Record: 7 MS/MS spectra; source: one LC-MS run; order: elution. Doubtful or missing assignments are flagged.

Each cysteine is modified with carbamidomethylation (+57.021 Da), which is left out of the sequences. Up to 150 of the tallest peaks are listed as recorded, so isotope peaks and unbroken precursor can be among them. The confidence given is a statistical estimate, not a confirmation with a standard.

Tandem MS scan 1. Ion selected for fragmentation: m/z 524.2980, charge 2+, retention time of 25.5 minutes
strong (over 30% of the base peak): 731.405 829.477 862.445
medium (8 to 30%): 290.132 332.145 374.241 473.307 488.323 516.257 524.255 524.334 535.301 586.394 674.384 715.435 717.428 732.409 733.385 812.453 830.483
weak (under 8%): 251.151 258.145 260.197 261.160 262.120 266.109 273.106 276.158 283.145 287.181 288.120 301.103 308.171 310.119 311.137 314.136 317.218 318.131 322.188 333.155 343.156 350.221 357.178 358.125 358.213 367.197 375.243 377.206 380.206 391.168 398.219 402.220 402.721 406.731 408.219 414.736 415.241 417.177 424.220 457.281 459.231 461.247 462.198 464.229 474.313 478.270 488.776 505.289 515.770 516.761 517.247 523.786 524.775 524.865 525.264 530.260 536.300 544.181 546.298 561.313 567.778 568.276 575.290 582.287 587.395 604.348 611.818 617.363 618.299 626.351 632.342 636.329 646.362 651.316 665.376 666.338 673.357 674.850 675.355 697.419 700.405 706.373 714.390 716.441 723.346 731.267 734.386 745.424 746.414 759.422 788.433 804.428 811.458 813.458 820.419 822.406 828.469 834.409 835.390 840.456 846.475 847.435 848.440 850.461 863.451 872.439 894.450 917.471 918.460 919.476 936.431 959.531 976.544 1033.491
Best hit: AFNELVGGLK, probability 0.99
Precursor error: +5.2 ppm
Cleavages seen: 8 of 9
Taxon: Myxococcus xanthus
Precursor neutral mass: 1046.581 Da
Peaks accounted for: 829.477 y(8), 374.241 y(4), 473.307 y(5), 715.435 y(7), 586.394 y(6), 830.483 y(8) 13C, 812.453 y(8)-17, 375.243 y(4) 13C, 357.178 int NEL, 716.441 y(7) 13C, 587.395 y(6) 13C, 813.458 y(8)-17 13C, 474.313 y(5) 13C, 462.198 b(4), 317.218 y(3), 333.155 b(3), 697.419 y(7)-18, 959.531 y(9)-17, 415.241 y(8)^2+, 976.544 y(9), 260.197 y(2), 488.776 y(9)^2+, 811.458 y(8)-18, 406.731 y(8)-17^2+

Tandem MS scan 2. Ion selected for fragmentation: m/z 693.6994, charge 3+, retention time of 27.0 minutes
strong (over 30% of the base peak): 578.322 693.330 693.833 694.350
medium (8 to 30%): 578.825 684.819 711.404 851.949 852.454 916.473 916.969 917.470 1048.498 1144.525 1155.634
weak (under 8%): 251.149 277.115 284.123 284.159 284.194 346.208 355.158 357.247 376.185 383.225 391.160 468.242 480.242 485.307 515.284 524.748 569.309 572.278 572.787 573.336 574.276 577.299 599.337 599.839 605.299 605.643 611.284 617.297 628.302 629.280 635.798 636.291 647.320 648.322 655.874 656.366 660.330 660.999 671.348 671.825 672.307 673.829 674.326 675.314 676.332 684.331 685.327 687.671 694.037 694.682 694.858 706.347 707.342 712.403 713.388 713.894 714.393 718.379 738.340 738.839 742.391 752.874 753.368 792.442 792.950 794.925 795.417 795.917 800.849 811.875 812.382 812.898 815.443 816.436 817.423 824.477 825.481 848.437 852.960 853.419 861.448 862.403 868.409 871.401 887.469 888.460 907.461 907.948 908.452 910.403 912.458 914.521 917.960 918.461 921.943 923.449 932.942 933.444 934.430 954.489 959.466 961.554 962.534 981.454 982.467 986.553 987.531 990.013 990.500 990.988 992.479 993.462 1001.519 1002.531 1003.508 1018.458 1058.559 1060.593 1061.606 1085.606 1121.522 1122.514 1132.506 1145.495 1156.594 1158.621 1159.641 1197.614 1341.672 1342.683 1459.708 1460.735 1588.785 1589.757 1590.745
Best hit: VFENYDIHVHLPEGAIPK via the M+1 peak, probability 0.99
Cleavages seen: 14 of 17
Precursor neutral mass: 2078.076 Da (M+1 peak)
Peaks accounted for: 916.969 y(16)^2+ 13C, 916.473 y(16)^2+, 711.404 y(7), 852.454 y(15)^2+ 13C, 917.470 y(16)^2+ 13C2, 851.949 y(15)^2+, 684.331 b(11)^2+, 961.554 y(9), 990.013 y(17)^2+, 852.960 y(15)^2+ 13C2, 794.925 y(14)^2+, 713.388 y(13)^2+, 908.452 y(16)-17^2+ 13C, 712.403 y(7) 13C, 655.874 y(12)^2+, 907.948 y(16)-17^2+, 917.960 b(16)^2+, 825.481 y(8) 13C, 468.242 int PEGAI, 907.461 y(16)-18^2+, 355.158 int PEGA, 1060.593 y(10), 824.477 y(8), 376.185 b(3), 687.671 parent-17^3+, 599.337 y(11)^2+, 284.123 int PEG, 713.894 y(13)^2+ 13C, 485.307 y(5), 918.461 b(16)^2+ 13C, 599.839 y(11)^2+ 13C, 357.247 y(3), 1018.458 b(8), 391.160 int FEN, 714.393 y(13)^2+ 13C2

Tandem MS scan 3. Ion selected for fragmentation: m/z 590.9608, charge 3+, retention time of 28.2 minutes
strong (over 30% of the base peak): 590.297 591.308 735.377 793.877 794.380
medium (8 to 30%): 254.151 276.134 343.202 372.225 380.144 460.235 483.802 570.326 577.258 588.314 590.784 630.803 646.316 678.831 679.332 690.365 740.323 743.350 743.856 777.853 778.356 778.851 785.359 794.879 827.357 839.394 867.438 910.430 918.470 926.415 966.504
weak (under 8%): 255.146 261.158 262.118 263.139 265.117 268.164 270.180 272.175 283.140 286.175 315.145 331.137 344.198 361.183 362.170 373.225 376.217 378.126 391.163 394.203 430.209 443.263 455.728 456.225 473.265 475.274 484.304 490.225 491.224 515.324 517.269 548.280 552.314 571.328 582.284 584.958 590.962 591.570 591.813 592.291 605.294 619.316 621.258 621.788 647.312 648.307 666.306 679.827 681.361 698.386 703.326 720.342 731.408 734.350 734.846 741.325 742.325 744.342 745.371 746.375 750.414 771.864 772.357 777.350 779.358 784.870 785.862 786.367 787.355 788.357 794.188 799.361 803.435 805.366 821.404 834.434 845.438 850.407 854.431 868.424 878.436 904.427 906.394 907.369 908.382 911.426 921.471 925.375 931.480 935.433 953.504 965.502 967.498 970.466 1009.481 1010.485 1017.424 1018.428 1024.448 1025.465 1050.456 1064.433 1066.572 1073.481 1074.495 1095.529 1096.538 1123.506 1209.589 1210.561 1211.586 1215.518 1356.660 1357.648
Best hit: AITEFNEVFQPTPGAK + a sodium ion in place of a proton (+21.982 Da) (site open), probability 0.90
Taxon: Myxococcus xanthus
Precursor neutral mass: 1769.861 Da
Peaks accounted for: 793.877 y(14)^2+, 794.380 y(14)^2+ 13C, 678.831 y(12)^2+, 570.326 y(6), 372.225 y(4), 743.350 y(13)^2+, 794.879 y(14)^2+ 13C2, 679.332 y(12)^2+ 13C, 743.856 y(13)^2+ 13C, 926.415 b(8), 785.359 y(14)-17^2+, 827.357 b(7), 1095.529 y(10), 784.870 y(14)-18^2+, 734.350 y(13)-18^2+, 1073.481 b(9), 845.438 y(8), 681.361 y(7)-17, 605.294 y(11)^2+, 1356.660 y(12), 785.862 y(14)-17^2+ 13C, 584.958 parent-18^3+, 286.175 b(3), 571.328 y(6) 13C, 590.962 parent^3+, 1209.589 y(11), 799.361 a(7), 391.163 int EFN, 268.164 b(3)-18, 373.225 y(4) 13C, 548.280 y(10)^2+, 473.265 y(5), 1096.538 y(10) 13C, 698.386 y(7), 850.407 y(15)^2+, 786.367 y(14)-17^2+ 13C2, 552.314 y(6)-18, 734.846 y(13)-18^2+ 13C

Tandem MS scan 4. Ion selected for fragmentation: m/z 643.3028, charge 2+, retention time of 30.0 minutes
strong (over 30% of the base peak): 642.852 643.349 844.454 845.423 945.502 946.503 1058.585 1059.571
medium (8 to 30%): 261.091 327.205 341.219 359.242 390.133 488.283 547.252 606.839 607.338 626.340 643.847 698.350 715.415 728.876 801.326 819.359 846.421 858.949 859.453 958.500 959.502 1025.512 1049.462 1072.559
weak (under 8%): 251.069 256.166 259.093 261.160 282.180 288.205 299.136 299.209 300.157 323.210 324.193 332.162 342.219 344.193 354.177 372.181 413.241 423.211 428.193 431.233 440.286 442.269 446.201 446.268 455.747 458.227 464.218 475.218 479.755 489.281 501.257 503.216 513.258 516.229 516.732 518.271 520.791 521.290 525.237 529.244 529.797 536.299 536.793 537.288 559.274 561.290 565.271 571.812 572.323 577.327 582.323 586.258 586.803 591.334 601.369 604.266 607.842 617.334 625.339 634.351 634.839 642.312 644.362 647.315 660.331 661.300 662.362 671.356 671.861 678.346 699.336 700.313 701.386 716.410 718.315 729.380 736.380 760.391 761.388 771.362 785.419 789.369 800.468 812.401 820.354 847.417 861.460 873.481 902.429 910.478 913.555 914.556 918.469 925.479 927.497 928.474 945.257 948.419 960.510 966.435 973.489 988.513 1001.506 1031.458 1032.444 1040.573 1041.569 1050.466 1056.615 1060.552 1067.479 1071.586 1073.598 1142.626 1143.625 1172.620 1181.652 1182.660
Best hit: MEELTGGTFTIS, probability 0.80; alternatively none of these, probability 0.20
Precursor neutral mass: 1284.591 Da
Peaks accounted for: 261.091 b(2), 390.133 b(3), 819.359 b(8), 1049.462 b(10)-18, 1025.512 y(10), 503.216 b(4), 1050.466 b(10)-18 13C, 948.419 b(9)-18, 604.266 b(5), 1067.479 b(10), 586.258 b(5)-18, 718.315 b(7), 966.435 b(9)

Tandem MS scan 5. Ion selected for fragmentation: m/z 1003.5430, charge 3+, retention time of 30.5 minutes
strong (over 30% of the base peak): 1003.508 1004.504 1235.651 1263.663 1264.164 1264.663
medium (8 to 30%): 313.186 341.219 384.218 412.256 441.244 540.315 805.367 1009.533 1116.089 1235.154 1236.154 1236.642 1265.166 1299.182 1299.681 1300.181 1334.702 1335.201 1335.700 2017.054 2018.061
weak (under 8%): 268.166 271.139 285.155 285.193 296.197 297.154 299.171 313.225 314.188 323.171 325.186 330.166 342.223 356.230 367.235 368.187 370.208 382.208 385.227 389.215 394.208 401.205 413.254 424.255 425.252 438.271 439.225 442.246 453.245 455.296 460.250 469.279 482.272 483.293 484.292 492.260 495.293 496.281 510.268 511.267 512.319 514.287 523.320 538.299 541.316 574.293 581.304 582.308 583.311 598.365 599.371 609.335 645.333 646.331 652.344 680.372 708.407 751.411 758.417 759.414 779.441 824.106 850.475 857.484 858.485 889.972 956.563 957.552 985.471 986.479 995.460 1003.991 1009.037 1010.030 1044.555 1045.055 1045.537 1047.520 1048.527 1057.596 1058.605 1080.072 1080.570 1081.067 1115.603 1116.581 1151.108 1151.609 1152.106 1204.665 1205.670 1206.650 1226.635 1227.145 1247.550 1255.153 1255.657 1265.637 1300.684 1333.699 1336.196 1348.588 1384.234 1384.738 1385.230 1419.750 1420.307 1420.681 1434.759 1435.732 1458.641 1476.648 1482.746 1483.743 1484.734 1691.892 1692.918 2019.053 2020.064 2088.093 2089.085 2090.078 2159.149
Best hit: AVAVAAGPAAAAAPVEEKTEFTVVLANAGANK, probability 0.99
Precursor error: +3.1 ppm
Cleavages seen: 23 of 31
Taxon: Myxococcus xanthus
Precursor neutral mass: 3007.607 Da
Peaks accounted for: 1264.164 y(26)^2+ 13C, 1235.651 y(25)^2+ 13C, 1263.663 y(26)^2+, 1264.663 y(26)^2+ 13C2, 1235.154 y(25)^2+, 1299.681 y(27)^2+ 13C, 1335.201 y(28)^2+ 13C, 1236.154 y(25)^2+ 13C2, 1335.700 y(28)^2+ 13C2, 1334.702 y(28)^2+, 1299.182 y(27)^2+, 1300.181 y(27)^2+ 13C2, 313.186 int AVAA, 341.219 b(4), 2018.061 y(19) 13C, 1265.166 y(26)^2+ 13C3, 2017.054 y(19), 412.256 b(5), 1009.533 y(19)^2+ 13C, 540.315 b(7), 1300.684 y(27)^2+ 13C3, 1009.037 y(19)^2+, 857.484 y(9), 1080.570 y(21)^2+ 13C, 483.293 b(6), 758.417 y(8), 1045.055 y(20)^2+ 13C, 1336.196 y(28)^2+ 13C3, 645.333 y(7), 2019.053 y(19) 13C2, 313.225 a(4), 1151.609 y(23)^2+ 13C, 1044.555 y(20)^2+, 1080.072 y(21)^2+, 1151.108 y(23)^2+, 1010.030 y(19)^2+ 13C2, 574.293 y(6), 1081.067 y(21)^2+ 13C2, 370.208 int LANA, 453.245 int PAAAAA, 1204.665 y(12), 1057.596 y(11), 1434.759 y(14), 1152.106 y(23)^2+ 13C2, 389.215 y(4), 779.441 b(10), 858.485 y(9) 13C, 285.155 int AAAA, 268.166 int APV, 1385.230 y(29)^2+ 13C2, 2089.085 y(20) 13C, 1384.738 y(29)^2+ 13C, 455.296 a(6), 759.414 y(8) 13C, 956.563 y(10), 342.223 b(4) 13C, 512.319 a(7), 460.250 y(5), 1384.234 y(29)^2+, 314.188 int AVAA 13C, 484.292 b(6) 13C, 1227.145 y(25)-17^2+ 13C, 541.316 b(7) 13C, 1205.670 y(12) 13C, 382.208 int PAAAA, 2020.064 y(19) 13C3, 2088.093 y(20), 299.171 int LAN, 1691.892 y(16), 1333.699 y(13), 297.154 int AAGP, 1226.635 y(25)-17^2+, 708.407 b(9), 1058.605 y(11) 13C, 850.475 b(11), 2159.149 y(21), 646.331 y(7) 13C, 583.311 int PVEEK, 2090.078 y(20) 13C2, 1419.750 y(30)^2+, 323.171 y(7)^2+

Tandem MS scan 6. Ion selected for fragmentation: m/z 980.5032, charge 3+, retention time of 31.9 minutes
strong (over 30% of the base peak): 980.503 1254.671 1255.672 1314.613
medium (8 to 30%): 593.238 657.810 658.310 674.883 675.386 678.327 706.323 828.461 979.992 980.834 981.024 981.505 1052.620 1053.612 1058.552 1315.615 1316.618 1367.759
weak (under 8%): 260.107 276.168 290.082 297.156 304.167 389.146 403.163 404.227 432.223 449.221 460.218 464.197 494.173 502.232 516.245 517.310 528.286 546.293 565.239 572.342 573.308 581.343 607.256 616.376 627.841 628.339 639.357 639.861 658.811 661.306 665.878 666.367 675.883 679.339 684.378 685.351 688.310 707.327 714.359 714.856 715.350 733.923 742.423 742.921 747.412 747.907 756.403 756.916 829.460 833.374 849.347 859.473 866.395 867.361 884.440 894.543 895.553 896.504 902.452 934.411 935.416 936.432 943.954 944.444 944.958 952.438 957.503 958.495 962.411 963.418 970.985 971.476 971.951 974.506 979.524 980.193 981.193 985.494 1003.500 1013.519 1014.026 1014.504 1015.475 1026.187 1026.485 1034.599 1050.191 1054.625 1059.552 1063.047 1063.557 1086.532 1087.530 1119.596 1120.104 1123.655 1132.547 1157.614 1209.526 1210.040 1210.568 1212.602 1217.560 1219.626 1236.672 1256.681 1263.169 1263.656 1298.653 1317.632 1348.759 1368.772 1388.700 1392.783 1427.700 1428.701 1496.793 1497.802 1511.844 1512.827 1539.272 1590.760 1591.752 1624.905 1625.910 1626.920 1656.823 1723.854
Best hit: KPGASLINISAPQAYLPMAMQAHVCAAK via the M+1 peak, probability 0.90
Cleavages seen: 12 of 27
Taxon: Myxococcus xanthus
Precursor neutral mass: 2938.488 Da (M+1 peak)
Peaks accounted for: 1314.613 y(12), 1315.615 y(12) 13C, 657.810 y(12)^2+, 1052.620 b(11), 658.310 y(12)^2+ 13C, 674.883 b(14)^2+, 1316.618 y(12) 13C2, 675.386 b(14)^2+ 13C, 1624.905 b(16), 297.156 int APQ, 756.403 b(15)^2+, 1625.910 b(16) 13C, 1427.700 y(13), 658.811 y(12)^2+ 13C2, 1015.475 y(9), 943.954 y(17)^2+, 714.359 y(13)^2+, 747.412 b(15)-18^2+, 1511.844 b(15), 894.543 b(9), 1428.701 y(13) 13C, 1086.532 y(10), 460.218 int PQAY, 884.440 y(8), 665.878 b(14)-18^2+, 974.506 parent-17^3+, 1217.560 y(11), 1348.759 b(14), 895.553 b(9) 13C, 1317.632 y(12) 13C3, 685.351 y(6), 1626.920 b(16) 13C2, 449.221 y(4), 1590.760 y(14), 747.907 b(15)-18^2+ 13C, 714.856 y(13)^2+ 13C, 675.883 b(14)^2+ 13C2, 1087.530 y(10) 13C, 1591.752 y(14) 13C, 639.357 b(13)^2+, 666.367 b(14)-17^2+, 639.861 b(13)^2+ 13C, 1236.672 b(24)-18^2+, 1034.599 b(11)-18

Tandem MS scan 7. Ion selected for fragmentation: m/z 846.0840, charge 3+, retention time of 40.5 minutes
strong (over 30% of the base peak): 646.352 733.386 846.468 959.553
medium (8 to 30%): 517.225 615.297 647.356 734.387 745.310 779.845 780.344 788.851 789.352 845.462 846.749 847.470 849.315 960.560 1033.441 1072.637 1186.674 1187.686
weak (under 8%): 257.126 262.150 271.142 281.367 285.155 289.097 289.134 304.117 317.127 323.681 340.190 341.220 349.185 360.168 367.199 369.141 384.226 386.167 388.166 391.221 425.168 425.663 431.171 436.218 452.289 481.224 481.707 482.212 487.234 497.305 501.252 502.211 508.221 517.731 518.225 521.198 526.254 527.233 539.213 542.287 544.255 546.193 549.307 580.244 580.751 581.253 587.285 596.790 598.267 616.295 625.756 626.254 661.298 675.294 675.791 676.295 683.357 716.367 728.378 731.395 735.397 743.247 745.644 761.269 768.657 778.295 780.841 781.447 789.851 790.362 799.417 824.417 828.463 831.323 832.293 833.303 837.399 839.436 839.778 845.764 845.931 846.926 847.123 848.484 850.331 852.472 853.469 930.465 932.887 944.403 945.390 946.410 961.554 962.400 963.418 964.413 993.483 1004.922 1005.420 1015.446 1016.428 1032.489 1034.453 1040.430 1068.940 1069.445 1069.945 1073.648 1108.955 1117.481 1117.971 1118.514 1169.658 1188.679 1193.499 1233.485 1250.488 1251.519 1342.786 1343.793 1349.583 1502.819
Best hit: QQECTMALACGVNLILSPLSSSR via the M+1 peak, probability 0.99
Cleavages seen: 18 of 22
Taxon: Myxococcus xanthus
Precursor neutral mass: 2535.230 Da (M+1 peak)
Peaks accounted for: 733.386 y(7), 959.553 y(9), 646.352 y(6), 1186.674 y(11), 960.560 y(9) 13C, 734.387 y(7) 13C, 849.315 b(7), 1033.441 b(9), 1187.686 y(11) 13C, 1072.637 y(10), 647.356 y(6) 13C, 962.400 b(8), 832.293 b(7)-17, 431.171 int CGVN, 1250.488 b(11), 945.390 b(8)-17, 1073.648 y(10) 13C, 944.403 b(8)-18, 735.397 y(7) 13C2, 369.141 b(3)-17, 831.323 b(7)-18, 1342.786 y(13), 436.218 y(4), 386.167 b(3), 323.681 y(6)^2+, 1188.679 y(11) 13C2, 1034.453 b(9) 13C, 833.303 b(7)-17 13C, 1015.446 b(9)-18, 761.269 b(6)-17, 1343.793 y(13) 13C, 317.127 int CGV, 1193.499 b(10), 1016.428 b(9)-17, 388.166 int ACGV, 778.295 b(6), 289.097 int ACG, 341.220 int NLI, 1502.819 y(14), 1349.583 b(12), 257.126 b(2), 349.185 y(3), 1169.658 y(11)-17, 384.226 int GVNL, 828.463 y(8)-18, 1233.485 b(11)-17, 367.199 y(7)^2+, 549.307 y(5), 271.142 int GVN, 546.193 b(4), 716.367 y(7)-17, 262.150 y(2)

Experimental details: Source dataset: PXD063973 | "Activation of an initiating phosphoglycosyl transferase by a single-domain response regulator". Biological source: Myxococcus xanthus DK 1622. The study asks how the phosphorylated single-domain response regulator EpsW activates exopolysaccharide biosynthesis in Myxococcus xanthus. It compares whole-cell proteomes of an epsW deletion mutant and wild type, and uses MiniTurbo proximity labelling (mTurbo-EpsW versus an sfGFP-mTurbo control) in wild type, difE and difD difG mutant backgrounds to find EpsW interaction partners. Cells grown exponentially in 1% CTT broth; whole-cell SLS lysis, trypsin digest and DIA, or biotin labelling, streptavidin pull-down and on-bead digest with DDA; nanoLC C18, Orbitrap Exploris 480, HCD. Conditions of this sample: strain: DK1622 background; material: cells. The peptides come from proteins digested with trypsin. The mass spectrometer used was Orbitrap Exploris 480, with HCD as the fragmentation method.